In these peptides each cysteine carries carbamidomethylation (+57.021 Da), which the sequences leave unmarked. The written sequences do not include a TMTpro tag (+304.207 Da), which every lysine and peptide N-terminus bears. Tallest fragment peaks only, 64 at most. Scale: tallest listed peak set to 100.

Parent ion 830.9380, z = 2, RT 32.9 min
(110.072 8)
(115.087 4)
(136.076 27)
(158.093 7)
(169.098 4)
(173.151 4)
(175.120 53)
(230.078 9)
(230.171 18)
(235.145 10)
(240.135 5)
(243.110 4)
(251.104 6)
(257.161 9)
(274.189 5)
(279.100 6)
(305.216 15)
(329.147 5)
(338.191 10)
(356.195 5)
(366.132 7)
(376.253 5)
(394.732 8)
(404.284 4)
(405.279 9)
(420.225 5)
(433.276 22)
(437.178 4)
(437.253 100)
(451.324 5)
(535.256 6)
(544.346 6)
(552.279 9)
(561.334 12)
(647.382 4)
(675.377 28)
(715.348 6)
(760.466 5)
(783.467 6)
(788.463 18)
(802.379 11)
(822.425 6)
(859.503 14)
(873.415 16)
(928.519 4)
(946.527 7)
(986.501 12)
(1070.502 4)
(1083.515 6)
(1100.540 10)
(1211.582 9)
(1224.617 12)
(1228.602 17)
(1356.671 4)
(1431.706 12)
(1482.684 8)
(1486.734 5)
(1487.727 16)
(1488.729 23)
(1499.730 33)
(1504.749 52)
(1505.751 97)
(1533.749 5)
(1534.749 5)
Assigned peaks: y1 = 175.12 | y2 = 274.19 | y3 = 437.25 | y4 = 552.28 | y5 = 715.35 | y6 = 802.38 | y7 = 873.42 | y8 = 986.50 | y9 = 1100.54 | y10 = 1228.60 | b1 = 433.28 | b2 = 561.33 | b3 = 675.38 | b4 = 788.46 | b5 = 859.50 | b6 = 946.53 | b8 = 1224.62 | y1-17 = 158.09 | y2-17 = 257.16 | y3-17 = 420.23 | y4-17 = 535.26 | y9-17 = 1083.52 | y10-17 = 1211.58 | b6-18 = 928.52 | a1 = 405.28 | a3 = 647.38 | a4 = 760.47 | parent-17^2+ = 822.43 | int QN = 243.11 | int SY = 251.10 | int YD = 279.10 | int QNL = 356.20 | int SYD = 366.13 | Imm-Y = 136.08 | whole tag = 305.22
Candidate peptides: {"QQNLASYDYVR": "confident"}
Formula: C67[13C]7H114N18[15N]2O23; Theoretical neutral mass: 1659.8541 Da; Precursor mass error: +4.4 ppm; Explained intensity: 57%; Cleavages seen: 10 of 10; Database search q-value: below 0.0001

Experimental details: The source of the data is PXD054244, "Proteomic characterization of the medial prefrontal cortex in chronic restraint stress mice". The biological source of the sample is Mus musculus. The sample: material: medial prefrontal cortex. The digesting enzyme was trypsin. Source instrument: Orbitrap Fusion Lumos.